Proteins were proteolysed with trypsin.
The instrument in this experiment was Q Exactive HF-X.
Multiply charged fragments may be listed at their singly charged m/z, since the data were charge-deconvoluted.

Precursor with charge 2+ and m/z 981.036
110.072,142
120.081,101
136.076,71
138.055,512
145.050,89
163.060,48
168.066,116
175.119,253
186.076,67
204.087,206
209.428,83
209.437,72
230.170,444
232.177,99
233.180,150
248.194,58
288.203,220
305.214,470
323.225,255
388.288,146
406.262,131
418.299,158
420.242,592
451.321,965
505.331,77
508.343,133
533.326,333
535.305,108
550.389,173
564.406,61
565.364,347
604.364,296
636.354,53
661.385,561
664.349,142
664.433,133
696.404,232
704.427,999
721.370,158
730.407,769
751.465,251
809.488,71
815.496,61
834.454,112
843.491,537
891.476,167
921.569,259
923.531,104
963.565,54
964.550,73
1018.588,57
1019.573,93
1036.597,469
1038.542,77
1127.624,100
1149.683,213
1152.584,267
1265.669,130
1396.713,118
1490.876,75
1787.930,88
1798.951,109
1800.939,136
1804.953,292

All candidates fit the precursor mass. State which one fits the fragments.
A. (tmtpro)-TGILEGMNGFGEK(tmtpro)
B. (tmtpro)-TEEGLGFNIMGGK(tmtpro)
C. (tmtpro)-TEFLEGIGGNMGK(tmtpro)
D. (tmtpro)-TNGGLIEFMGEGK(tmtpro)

The answer is B.

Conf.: 0.99
Ions assigned:
120.081,imm(F)
305.214,intact tag
406.262,b1
451.321,y1
508.343,y2
535.305,b2
565.364,y3
636.354,a3
664.349,b3
696.404,y4
721.370,b4
809.488,y5
834.454,b5
891.476,b6
923.531,y6
1038.542,b7
1127.624,y8
1152.584,b8
1265.669,b9
1396.713,b10